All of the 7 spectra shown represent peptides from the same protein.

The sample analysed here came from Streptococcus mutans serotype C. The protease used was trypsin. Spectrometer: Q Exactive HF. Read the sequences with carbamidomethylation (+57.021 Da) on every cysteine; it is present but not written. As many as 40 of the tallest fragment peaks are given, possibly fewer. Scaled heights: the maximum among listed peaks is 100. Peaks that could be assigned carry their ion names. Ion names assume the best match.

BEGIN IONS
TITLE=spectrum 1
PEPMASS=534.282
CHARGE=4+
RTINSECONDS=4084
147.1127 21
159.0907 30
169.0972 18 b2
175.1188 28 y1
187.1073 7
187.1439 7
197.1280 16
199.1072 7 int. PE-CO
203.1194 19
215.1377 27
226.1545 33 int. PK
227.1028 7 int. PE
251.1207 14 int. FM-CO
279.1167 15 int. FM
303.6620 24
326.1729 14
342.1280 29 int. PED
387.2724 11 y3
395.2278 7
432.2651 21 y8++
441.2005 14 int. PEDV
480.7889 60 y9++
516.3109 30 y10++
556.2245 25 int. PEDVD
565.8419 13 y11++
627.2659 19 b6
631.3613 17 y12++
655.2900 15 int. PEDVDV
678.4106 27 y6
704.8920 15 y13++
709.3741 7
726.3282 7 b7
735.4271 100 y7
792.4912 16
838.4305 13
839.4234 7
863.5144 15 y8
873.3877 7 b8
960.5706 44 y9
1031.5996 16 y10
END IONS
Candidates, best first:
- APEDVDVFMVAPKGPGHLVR (confidence 0.99)

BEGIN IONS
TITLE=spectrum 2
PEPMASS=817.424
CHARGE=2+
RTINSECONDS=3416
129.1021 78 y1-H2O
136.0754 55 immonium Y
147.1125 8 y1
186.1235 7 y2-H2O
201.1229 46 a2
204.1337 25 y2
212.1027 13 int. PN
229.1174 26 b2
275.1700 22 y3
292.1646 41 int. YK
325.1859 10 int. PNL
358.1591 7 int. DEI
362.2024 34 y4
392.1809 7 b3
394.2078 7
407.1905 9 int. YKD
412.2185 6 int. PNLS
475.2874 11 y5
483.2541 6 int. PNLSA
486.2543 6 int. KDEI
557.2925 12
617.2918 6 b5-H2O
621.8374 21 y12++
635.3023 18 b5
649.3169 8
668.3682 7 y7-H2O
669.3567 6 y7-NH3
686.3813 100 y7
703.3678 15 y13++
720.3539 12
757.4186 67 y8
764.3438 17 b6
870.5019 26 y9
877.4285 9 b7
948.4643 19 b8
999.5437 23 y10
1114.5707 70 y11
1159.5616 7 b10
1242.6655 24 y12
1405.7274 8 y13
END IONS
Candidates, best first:
- DIYKDEIAPNLSAGK (confidence 0.99)

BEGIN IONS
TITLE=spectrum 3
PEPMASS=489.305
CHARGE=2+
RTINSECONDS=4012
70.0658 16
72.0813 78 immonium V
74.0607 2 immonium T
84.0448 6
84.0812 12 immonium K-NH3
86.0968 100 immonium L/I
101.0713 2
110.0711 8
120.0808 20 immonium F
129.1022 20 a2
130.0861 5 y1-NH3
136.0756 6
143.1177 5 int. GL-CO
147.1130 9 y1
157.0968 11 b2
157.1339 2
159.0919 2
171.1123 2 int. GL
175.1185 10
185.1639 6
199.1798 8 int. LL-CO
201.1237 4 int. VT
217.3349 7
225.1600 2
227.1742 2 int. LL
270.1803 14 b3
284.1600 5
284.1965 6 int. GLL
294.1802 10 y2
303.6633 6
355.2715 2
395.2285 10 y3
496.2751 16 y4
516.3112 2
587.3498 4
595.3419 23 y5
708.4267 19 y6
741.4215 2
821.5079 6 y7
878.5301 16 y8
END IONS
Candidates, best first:
- VGLLVTTFK (confidence 0.99)

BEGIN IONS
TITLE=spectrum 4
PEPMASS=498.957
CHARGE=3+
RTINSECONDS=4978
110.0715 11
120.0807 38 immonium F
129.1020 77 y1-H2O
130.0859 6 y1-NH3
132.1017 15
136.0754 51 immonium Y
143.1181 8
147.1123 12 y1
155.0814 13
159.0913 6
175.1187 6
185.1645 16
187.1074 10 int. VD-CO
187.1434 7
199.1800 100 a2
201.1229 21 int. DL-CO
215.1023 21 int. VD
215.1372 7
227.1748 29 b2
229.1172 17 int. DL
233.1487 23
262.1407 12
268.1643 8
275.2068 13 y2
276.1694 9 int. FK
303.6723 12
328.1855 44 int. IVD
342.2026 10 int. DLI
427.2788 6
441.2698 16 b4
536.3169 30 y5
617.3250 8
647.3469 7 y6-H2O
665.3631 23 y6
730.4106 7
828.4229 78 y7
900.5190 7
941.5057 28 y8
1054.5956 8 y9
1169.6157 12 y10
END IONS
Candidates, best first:
- LIVDLIYEGGFKK (confidence 0.99)

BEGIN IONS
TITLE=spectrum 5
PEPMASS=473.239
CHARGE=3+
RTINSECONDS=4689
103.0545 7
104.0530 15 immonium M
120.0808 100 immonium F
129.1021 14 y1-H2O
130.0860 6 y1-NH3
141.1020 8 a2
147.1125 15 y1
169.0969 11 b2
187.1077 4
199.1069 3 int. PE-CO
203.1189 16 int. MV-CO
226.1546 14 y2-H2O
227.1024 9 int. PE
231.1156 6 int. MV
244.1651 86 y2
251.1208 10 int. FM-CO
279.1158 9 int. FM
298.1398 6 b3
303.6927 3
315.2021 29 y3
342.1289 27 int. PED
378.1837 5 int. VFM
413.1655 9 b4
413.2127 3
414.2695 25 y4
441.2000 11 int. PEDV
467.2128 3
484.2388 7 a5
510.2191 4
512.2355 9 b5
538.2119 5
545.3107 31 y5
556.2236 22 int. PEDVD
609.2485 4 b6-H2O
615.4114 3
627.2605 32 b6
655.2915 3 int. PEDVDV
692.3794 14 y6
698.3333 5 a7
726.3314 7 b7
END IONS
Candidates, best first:
- APEDVDVFMVAPK (confidence 0.99)

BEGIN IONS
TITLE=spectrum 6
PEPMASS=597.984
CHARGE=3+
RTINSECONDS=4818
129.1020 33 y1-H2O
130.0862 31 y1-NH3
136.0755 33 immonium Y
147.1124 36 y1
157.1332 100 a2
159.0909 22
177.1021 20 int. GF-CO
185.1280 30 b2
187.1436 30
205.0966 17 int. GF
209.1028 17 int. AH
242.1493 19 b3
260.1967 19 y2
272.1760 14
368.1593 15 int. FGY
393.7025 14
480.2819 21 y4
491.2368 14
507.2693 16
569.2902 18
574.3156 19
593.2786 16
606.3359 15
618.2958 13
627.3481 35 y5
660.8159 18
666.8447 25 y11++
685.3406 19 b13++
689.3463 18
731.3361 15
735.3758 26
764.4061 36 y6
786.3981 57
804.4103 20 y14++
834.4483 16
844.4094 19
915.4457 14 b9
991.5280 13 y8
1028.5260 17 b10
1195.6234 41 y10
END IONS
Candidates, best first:
- ALGFAHGFNIHFGYIK (confidence 0.99)

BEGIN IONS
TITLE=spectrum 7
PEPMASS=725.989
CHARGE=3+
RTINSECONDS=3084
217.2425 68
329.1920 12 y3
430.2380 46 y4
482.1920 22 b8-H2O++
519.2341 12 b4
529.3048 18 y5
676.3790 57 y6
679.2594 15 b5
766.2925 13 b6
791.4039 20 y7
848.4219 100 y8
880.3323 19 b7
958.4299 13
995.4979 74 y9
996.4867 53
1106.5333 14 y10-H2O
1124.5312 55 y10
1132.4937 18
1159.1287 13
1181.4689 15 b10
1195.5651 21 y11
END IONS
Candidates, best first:
- M(+15.99)RQSCSNTAEFGDFVTGPR (confidence 0.99)

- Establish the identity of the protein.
  Ketol-acid reductoisomerase (NADP(+)) (ilvC, Q8DW43).

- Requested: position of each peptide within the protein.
  DIYKDEIAPNLSAGK (88-102), ALGFAHGFNIHFGYIK (103-118), APEDVDVFMVAPK (119-131), APEDVDVFMVAPKGPGHLVR (119-138), VGLLVTTFK (177-185), LIVDLIYEGGFKK (234-246), MRQSCSNTAEFGDFVTGPR (247-265).

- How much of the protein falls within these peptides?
  They cover 27% of the protein, 92 of its 340 residues.